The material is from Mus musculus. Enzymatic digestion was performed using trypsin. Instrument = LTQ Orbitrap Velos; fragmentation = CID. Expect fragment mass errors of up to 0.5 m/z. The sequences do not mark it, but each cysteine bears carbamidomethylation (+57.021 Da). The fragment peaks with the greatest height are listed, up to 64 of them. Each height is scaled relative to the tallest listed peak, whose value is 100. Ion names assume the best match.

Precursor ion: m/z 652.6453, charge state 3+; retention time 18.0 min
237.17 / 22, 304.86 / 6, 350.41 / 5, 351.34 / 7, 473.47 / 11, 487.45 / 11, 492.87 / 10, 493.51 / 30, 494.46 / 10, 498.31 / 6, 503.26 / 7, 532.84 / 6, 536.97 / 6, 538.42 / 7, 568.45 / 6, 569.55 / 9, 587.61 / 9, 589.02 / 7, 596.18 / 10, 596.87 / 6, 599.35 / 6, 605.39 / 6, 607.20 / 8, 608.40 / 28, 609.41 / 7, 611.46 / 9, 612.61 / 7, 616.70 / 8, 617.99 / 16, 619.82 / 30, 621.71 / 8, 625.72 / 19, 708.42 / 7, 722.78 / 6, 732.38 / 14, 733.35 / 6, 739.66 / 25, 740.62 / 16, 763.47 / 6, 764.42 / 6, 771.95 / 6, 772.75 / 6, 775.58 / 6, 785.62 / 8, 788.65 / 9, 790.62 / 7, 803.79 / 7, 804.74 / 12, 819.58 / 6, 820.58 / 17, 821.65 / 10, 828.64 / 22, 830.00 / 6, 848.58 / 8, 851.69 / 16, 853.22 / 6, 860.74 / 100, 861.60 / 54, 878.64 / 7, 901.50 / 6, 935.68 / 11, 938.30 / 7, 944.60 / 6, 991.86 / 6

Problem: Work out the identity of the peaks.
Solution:
608.40  y5
820.58  y7 +IV
935.68  y8 +D
536.97  y9(2+) +H
739.66  y13(2+)
860.74  y15(2+) +LE
619.82  y16(3+) +H
237.17  b2 +VH
350.41  b3 +L
625.72  b11(2+)
732.38  b13(2+) +VD
851.69  y15-H2O(2+)
493.51  y4 or y13(3+)
609.41  y5 13C
821.65  y7 13C

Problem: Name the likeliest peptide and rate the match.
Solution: VHLENM(ox)GSHDIVDGNHR(+10)
Certainty: near certain

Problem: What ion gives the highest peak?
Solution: Peak at m/z 860.74, assigned y15(2+): the last 15 residues (LENMGSHDIVDGNHR), charge 2+.

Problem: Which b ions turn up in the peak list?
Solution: b2, b3, b11 and b13.

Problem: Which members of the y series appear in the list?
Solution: y5, y7, y8, y9, y13, y15 and y16.

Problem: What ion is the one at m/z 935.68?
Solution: At m/z 935.68 the ion is y8, which denotes the last 8 residues (DIVDGNHR), charge 1+.